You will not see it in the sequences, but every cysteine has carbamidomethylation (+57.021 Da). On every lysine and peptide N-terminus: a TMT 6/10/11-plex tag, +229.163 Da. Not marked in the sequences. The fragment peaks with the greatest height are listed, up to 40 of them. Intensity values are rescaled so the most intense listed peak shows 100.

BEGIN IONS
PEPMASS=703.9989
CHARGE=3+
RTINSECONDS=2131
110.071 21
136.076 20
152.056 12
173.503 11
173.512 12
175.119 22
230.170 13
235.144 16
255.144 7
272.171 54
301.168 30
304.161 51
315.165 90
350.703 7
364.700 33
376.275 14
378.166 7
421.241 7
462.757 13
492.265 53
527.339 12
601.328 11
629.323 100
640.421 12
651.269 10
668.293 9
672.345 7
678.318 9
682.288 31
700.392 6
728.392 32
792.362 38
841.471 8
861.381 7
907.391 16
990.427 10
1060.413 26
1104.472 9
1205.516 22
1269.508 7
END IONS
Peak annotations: 175.119 -> y1 +R, 272.171 -> y2 +P, 678.318 -> y5 +NYE, 792.362 -> y6 +N, 907.391 -> y7 +N(deam), 1269.508 -> y10 +TNM(ox), 492.265 -> b2 +FD, 629.323 -> b3 +H, 315.165 -> b3^2, 728.392 -> b4 +V, 364.700 -> b4^2, 841.471 -> b5 +I, 421.241 -> b5^2, 255.144 -> y2-NH3, 990.427 -> y8-CH4SO, 1104.472 -> y9-CH4SO, 1205.516 -> y10-CH4SO, 462.757 -> b6-H2O^2, 601.328 -> a3, 700.392 -> a4, 110.071 -> Imm-H, 136.076 -> Imm-Y, 230.170 -> intact tag
Match: FDHVITNM(ox)N(deam)NNYEPR - probable, 95%
PTMs: oxidation on M8 and deamidation on N9
Formula: C88[13C]4H137N24[15N]O30S
Mass error: -1.9 ppm
Explained intensity: 69%
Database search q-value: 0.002
Protein: Complement C1q subcomponent subunit B (C1QB, P02746)
Precursor neutral mass: 2108.975 Da
Order not fixed by the main ion series: F1-D2, T6-M8, N11-E13

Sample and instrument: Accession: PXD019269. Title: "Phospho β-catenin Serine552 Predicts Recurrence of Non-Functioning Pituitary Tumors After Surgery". The sample derives from Homo sapiens. Conditions of this sample: material: pituitary tumour tissue; clinical group: non-functioning pituitary tumour; extract: TiO2 phosphopeptide enrichment; tmt channels: non-invasive/non-recurrent (126), invasive (127, 129), recurrent (130); fraction: bRPLC fraction 5. Proteins were subjected to digestion with trypsin. Instrument = LTQ Orbitrap; fragmentation = HCD.